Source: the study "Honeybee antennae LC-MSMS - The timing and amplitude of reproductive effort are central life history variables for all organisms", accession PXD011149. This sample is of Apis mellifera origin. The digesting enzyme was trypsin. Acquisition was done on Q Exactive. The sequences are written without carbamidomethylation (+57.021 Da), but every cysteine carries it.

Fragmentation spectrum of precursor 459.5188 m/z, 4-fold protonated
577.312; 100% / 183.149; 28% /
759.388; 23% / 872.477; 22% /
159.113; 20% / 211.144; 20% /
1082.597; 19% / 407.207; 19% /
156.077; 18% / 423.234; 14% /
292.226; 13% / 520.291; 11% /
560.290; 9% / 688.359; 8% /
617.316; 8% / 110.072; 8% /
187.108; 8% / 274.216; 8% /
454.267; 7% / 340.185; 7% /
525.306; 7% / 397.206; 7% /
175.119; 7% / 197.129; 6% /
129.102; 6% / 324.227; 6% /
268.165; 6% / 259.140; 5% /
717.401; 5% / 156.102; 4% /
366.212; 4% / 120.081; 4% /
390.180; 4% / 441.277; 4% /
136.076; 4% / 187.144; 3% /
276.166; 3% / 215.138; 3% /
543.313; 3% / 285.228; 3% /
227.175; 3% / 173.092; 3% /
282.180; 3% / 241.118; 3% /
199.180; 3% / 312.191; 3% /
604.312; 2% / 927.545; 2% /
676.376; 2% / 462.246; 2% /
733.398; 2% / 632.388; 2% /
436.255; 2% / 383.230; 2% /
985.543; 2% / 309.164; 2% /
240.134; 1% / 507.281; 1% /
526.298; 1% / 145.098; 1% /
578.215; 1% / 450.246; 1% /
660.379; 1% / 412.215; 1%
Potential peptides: {"SVLTAAPLPLLAAGHGPLH": "almost certain"}
PTMs: none
Calculated monoisotopic mass: 1834.0465 Da
Matched intensity: 39%
Cleavages seen: 12 of 18
From protein: Uncharacterized protein LOC107965367 (LOC107965367, A0A7M7ILH5)
Position in protein: 68-86
Organism: Apis mellifera
Observed mass: 1834.046 Da
Stretches of unproven order: S1-V2, L3-A6, P7-L8, P17-L18
Assigned peaks: 110.072 -> immonium H | 156.077 -> y1 | 159.113 -> a2 | 187.108 -> b2 | 240.134 -> internal AAP | 268.165 -> internal GPL | 282.180 -> b3-H2O | 309.164 -> y6(2+) | 324.227 -> internal LPL | 366.212 -> y3 | 383.230 -> b4-H2O | 423.234 -> y4 | 454.267 -> b5-H2O | 525.306 -> b6-H2O | 543.313 -> b6 | 560.290 -> y5 | 617.316 -> y6 | 688.359 -> y7 | 759.388 -> y8 | 872.477 -> y9 | 985.543 -> y10 | 1082.597 -> y11